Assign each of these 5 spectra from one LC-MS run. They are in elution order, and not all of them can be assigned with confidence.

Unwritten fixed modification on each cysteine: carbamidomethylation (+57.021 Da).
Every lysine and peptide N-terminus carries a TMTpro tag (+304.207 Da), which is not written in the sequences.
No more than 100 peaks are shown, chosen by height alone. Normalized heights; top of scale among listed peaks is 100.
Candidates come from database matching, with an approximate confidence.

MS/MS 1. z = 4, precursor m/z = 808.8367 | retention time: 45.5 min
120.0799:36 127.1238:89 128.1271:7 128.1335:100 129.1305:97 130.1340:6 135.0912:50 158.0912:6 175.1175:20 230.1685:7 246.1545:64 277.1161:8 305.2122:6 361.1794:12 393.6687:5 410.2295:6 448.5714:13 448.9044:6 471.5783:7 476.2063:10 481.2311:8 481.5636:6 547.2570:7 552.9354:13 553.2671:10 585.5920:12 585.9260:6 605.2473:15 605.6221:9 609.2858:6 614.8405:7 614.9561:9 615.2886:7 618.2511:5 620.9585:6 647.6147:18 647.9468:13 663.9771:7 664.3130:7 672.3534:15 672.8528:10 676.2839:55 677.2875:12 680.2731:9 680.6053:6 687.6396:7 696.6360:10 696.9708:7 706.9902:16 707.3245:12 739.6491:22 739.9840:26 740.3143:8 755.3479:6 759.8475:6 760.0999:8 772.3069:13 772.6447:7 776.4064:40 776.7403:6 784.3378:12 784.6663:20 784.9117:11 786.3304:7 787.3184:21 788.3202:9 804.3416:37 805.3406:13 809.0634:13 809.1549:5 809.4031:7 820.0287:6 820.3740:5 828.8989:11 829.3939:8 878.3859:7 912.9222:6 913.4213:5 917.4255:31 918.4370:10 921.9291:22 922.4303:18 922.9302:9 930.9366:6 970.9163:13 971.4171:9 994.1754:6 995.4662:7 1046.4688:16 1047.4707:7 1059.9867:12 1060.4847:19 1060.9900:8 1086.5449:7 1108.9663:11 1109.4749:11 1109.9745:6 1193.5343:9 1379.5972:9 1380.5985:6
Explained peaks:
128.1335  reporter
129.1305  reporter
127.1238  reporter
246.1545  y2
676.2839  y6
804.3416  y7
120.0799  Imm-F
917.4255  y8
787.3184  y7-NH3
175.1175  y1
1046.4688  y9
672.3534  b11-H3PO4++
605.2473  y5
772.3069  b18+++
970.9163  b16-H3PO4++
805.3406  y7 isotope
361.1794  y3
677.2875  y6 isotope
1109.4749  b18-H3PO4++ isotope
1108.9663  b18-H3PO4++
672.8528  b11-H3PO4++ isotope
476.2063  y4
918.4370  y8 isotope
971.4171  b16-H3PO4++ isotope
1379.5972  y12
1193.5343  y10
788.3202  y7-NH3 isotope
680.2731  b16+++
277.1161  EF internal
481.2311  b11+++
614.8405  b10-H3PO4++
772.6447  b18+++ isotope
128.1271  reporter
1047.4707  y9 isotope
786.3304  y7-H2O
130.1340  reporter
305.2122  tag ion
1380.5985  y12 isotope
1109.9745  b18-H3PO4++ 2nd isotope
680.6053  b16+++ isotope
481.5636  b11+++ isotope
158.0912  y1-NH3
820.3740  b13-H3PO4++
618.2511  b14+++
393.6687  y7-H2O++
Sequence: RGAASQARGS(+79.97)DS(+79.97)EDGEFEIQAEDDAR selected as M+1, 85%; alternatively RGAAS(+79.97)QARGSDS(+79.97)EDGEFEIQAEDDAR selected as M+1, 15%
The peaks do not settle the modification site.
Measured neutral mass: 3231.318 Da (M+1 peak) | Order not shown by the fragments: R1-D11, S12-D14, G15-E16

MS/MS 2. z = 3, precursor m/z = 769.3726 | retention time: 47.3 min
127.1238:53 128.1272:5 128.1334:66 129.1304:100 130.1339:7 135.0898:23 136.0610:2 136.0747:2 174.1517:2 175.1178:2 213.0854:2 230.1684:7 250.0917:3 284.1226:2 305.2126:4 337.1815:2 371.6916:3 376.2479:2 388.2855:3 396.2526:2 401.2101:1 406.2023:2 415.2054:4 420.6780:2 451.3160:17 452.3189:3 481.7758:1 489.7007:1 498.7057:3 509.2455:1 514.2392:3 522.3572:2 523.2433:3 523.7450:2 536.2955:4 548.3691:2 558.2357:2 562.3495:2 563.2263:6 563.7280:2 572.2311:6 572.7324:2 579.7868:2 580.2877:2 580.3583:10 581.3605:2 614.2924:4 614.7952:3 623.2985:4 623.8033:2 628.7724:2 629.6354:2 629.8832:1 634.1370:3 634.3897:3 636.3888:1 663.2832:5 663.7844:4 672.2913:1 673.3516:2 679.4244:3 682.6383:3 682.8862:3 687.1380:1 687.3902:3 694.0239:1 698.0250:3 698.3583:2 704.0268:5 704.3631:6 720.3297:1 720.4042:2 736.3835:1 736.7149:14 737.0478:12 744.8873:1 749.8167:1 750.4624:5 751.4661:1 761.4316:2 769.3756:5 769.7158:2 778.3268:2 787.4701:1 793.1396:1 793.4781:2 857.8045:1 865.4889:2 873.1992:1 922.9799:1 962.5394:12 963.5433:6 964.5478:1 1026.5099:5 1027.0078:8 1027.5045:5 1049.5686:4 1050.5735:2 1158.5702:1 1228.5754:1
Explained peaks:
129.1304  reporter
128.1334  reporter
127.1238  reporter
451.3160  y1
736.7149  precursor-H3PO4+++ isotope
962.5394  y6
737.0478  precursor-H3PO4+++ 2nd isotope
580.3583  y2
130.1339  reporter
963.5433  y6 isotope
572.2311  b8++
563.2263  b8-H2O++
663.2832  b10-H2O++
128.1272  reporter
750.4624  y4
305.2126  tag ion
415.2054  b6-H3PO4++
663.7844  b10-H2O++ isotope
536.2955  b3
623.2985  b10-H3PO4++
1049.5686  y7
679.4244  y3
452.3189  y1 isotope
523.2433  b8-H3PO4++
498.7057  b7-H2O++
371.6916  b5-H3PO4++
523.7450  b8-H3PO4++ isotope
623.8033  b10-H3PO4++ isotope
213.0854  PD internal
628.7724  b9++
284.1226  PDA internal
572.7324  b8++ isotope
865.4889  y5
563.7280  b8-H2O++ isotope
562.3495  y2-H2O
1050.5735  y7 isotope
580.2877  b9-H3PO4++ isotope
420.6780  b5++
673.3516  b4
579.7868  b9-H3PO4++
581.3605  y2 isotope
778.3268  b12++
337.1815  b4++
1158.5702  b9-H3PO4
751.4661  y4 isotope
481.7758  y6++
736.3835  precursor-H3PO4+++
964.5478  y6 2nd isotope
672.2913  b10++
Sequence: SSGHS(+79.97)SSELSPDAVEK selected as M+1, 80%; alternatively SSGHSS(+79.97)SELSPDAVEK selected as M+1, 20%
The peaks do not settle the modification site.
Measured neutral mass: 2305.096 Da (M+1 peak)

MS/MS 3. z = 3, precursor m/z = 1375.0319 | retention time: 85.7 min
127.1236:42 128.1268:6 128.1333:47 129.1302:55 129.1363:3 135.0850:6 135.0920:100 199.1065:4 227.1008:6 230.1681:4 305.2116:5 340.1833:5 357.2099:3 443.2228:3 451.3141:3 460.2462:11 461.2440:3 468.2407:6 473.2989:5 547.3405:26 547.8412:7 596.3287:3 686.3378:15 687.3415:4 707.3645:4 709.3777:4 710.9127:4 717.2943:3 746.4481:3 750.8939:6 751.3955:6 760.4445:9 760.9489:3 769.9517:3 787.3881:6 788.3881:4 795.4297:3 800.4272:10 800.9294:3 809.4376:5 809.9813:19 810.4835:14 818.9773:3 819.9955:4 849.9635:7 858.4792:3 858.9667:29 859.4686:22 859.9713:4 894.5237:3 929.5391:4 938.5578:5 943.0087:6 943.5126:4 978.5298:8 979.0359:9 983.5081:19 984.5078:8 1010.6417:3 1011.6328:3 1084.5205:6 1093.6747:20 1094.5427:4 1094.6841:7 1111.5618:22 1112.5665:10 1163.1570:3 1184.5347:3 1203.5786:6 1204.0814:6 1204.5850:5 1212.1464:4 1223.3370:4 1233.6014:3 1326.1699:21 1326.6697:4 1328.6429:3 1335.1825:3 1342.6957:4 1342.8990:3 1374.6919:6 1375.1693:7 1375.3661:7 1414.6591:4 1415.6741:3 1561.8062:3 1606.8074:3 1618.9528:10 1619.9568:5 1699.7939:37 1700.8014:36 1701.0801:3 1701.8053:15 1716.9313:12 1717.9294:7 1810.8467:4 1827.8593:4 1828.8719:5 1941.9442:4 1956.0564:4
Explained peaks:
129.1302  reporter
128.1333  reporter
127.1236  reporter
1699.7939  y16
1700.8014  y16 isotope
858.9667  b10++
547.3405  b5-H3PO4++
859.4686  b10++ isotope
1111.5618  y10
1093.6747  b5-H3PO4
983.5081  y9
809.9813  b10-H3PO4++
1701.8053  y16 2nd isotope
686.3378  y6
810.4835  b10-H3PO4++ isotope
1716.9313  b10
460.2462  y4
800.4272  b9-H2O++
1618.9528  b10-H3PO4
1112.5665  y10 isotope
760.4445  b9-H3PO4++
979.0359  b13++ isotope
984.5078  y9 isotope
978.5298  b13++
1717.9294  b10 isotope
1094.6841  b5-H3PO4 isotope
849.9635  b10-H2O++
547.8412  b5-H3PO4++ isotope
468.2407  PELQ internal
227.1008  PE internal
1203.5786  y23++
1204.0814  y23++ isotope
1374.6919  precursor+++
787.3881  y7
750.8939  b8-H2O++
943.0087  b12++
751.3955  b8-H2O++ isotope
128.1268  reporter
340.1833  PEL internal
1204.5850  y23++ 2nd isotope
305.2116  tag ion
809.4376  b9++
1619.9568  b10-H3PO4 isotope
1828.8719  y17 isotope
1810.8467  y17-NH3
1094.5427  y10-NH3
1827.8593  y17
929.5391  b13-H3PO4++
1414.6591  y13
943.5126  b12++ isotope
1212.1464  b17++
710.9127  b8-H3PO4++
199.1065  TP internal
1956.0564  b13
859.9713  b10++ 2nd isotope
687.3415  y6 isotope
709.3777  b7++
788.3881  y7 isotope
1415.6741  y13 isotope
1010.6417  b4
760.9489  b9-H3PO4++ isotope
596.3287  b5++
1163.1570  b17-H3PO4++
443.2228  y4-NH3
129.1363  reporter
800.9294  b9-H2O++ isotope
Sequence: SSVKT(+79.97)PETVVPAAPELQPSTSTDQPVTPEPTSR selected as M+1, 95%
Measured neutral mass: 4122.074 Da (M+1 peak) | Order not shown by the fragments: S1-K4, P6-E7, T8-V9, P11-A12, P14-L16, P18-T20, S21-D23, P25-V26, P28-E29, P30-R33

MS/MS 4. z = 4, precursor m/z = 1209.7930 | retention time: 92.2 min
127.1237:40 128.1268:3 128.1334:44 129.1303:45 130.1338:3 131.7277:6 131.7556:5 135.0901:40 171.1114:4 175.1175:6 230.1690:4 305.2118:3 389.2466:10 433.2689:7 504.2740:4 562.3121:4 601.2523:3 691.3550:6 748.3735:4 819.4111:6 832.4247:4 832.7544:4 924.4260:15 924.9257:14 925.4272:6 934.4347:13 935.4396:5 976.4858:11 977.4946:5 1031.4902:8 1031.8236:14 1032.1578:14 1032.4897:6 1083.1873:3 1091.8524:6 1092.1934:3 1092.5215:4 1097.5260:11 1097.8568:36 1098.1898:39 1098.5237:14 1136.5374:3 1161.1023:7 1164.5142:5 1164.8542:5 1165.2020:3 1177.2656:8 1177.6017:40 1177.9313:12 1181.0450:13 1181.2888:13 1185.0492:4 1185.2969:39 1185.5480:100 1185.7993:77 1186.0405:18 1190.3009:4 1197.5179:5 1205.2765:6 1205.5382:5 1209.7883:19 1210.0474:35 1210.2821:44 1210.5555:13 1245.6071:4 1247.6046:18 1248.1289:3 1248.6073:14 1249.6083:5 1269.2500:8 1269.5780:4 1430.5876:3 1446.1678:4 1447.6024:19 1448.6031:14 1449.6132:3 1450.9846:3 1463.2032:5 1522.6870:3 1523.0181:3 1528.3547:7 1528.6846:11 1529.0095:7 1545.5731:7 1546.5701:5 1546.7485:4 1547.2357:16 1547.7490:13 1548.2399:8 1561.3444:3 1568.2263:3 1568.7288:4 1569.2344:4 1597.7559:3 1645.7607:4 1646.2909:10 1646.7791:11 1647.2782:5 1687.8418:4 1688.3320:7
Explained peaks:
1185.5480  precursor-H3PO4++++ 2nd isotope
1185.7993  precursor-H3PO4++++ 3rd isotope
129.1303  reporter
128.1334  reporter
127.1237  reporter
1185.2969  precursor-H3PO4++++ isotope
1098.1898  y27+++ 2nd isotope
1097.8568  y27+++ isotope
1447.6024  b11-H3PO4
1247.6046  y11
924.4260  y16++
1248.6073  y11 isotope
924.9257  y16++ isotope
1031.8236  y25+++ isotope
1032.1578  y25+++ 2nd isotope
1098.5237  y27+++ 3rd isotope
1448.6031  b11-H3PO4 isotope
934.4347  b6
1097.5260  y27+++
976.4858  y8
389.2466  y3
1031.4902  y25+++
1545.5731  b11
433.2689  b1
1032.4897  y25+++ 3rd isotope
175.1175  y1
819.4111  b5
925.4272  y16++ 2nd isotope
691.3550  b3
1205.2765  precursor-NH3++++
1249.6083  y11 2nd isotope
935.4396  b6 isotope
1546.5701  b11 isotope
977.4946  y8 isotope
1185.0492  precursor-H3PO4++++
1546.7485  y25++
748.3735  b4
562.3121  b2
504.2740  y4
1449.6132  b11-H3PO4 2nd isotope
128.1268  reporter
130.1338  reporter
305.2118  tag ion
Sequence: QEEGADAS(+79.97)EEDPTPAGEEDVKDAREEDGVDTIEEDLTR selected as M+1, 99%
Measured neutral mass: 4835.143 Da (M+1 peak) | Order not shown by the fragments: A7-D11, P12-T13, P14-D22, A23-D27, G28-D30, T31-E34, L36-T37

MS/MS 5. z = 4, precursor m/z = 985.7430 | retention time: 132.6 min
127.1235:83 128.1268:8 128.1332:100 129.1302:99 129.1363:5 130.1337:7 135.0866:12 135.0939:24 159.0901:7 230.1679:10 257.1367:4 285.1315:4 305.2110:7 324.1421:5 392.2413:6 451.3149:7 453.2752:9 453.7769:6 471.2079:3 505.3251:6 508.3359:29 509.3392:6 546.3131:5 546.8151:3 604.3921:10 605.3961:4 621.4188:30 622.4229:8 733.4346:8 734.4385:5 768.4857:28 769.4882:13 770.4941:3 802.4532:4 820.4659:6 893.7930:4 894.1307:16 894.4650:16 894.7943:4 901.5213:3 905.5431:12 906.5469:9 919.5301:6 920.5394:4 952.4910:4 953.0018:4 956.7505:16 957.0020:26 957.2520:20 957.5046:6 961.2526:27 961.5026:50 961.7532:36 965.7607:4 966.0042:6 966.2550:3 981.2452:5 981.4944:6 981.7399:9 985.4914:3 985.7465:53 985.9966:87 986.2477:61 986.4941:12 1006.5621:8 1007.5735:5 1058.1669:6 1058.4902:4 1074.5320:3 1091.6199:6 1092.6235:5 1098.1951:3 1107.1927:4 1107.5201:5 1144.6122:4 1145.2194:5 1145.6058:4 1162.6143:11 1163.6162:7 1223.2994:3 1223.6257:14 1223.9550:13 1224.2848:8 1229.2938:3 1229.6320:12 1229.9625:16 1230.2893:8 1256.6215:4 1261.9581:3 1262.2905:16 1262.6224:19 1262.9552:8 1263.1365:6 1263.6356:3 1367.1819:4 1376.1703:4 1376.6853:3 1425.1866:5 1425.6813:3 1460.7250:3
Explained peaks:
128.1332  reporter
129.1302  reporter
985.9966  precursor++++ 2nd isotope
127.1235  reporter
986.2477  precursor++++ 3rd isotope
985.7465  precursor++++ isotope
621.4188  y3
508.3359  y2
768.4857  y4
894.1307  y17+++ isotope
894.4650  y17+++ 2nd isotope
769.4882  y4 isotope
905.5431  y5
1162.6143  b9-H3PO4
604.3921  b3
981.7399  precursor-NH3++++ 2nd isotope
906.5469  y5 isotope
453.2752  y5++
733.4346  b4
622.4229  y3 isotope
128.1268  reporter
1006.5621  b7
451.3149  y1
305.2110  tag ion
130.1337  reporter
159.0901  Imm-W
1163.6162  b9-H3PO4 isotope
981.4944  precursor-NH3++++ isotope
1091.6199  y6
505.3251  b2
392.2413  b1
453.7769  y5++ isotope
509.3392  y2 isotope
820.4659  b5
919.5301  b6
1092.6235  y6 isotope
981.2452  precursor-NH3++++
734.4385  b4 isotope
546.3131  y6++
129.1363  reporter
1007.5735  b7 isotope
894.7943  y17+++ 3rd isotope
952.4910  b12++
920.5394  b6 isotope
893.7930  y17+++
802.4532  b5-H2O
605.3961  b3 isotope
546.8151  y6++ isotope
471.2079  WHF internal
901.5213  b6-H2O
985.4914  precursor++++
770.4941  y4 2nd isotope
Sequence: SLVESVSSS(+79.97)PNKESNEEEQVWHFLGK selected as M+1, 65%; alternatively SLVESVSSS(+79.97)PNKESN(+0.98)EEEQVWHFLGK, 20%; alternatively SLVESVSSS(+79.97)PN(+0.98)KESNEEEQVWHFLGK, 5%; alternatively SLVESVSS(+79.97)SPNKESNEEEQVWHFLGK selected as M+1, 5%
Measured neutral mass: 3938.943 Da (M+1 peak)

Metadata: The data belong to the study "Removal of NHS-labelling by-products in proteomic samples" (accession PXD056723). Species listed for the study: Homo sapiens and Bos taurus. Sample conditions: strain: Expi293; material: cell line tryptic peptides; treatment: pooled quench conditions; extract: phosphopeptide enriched (Zr IMAC); pooled channels: Tris, hydroxylamine, methylamine quench. Peptides were produced with trypsin as the protease. These are HCD spectra acquired on Orbitrap Ascend.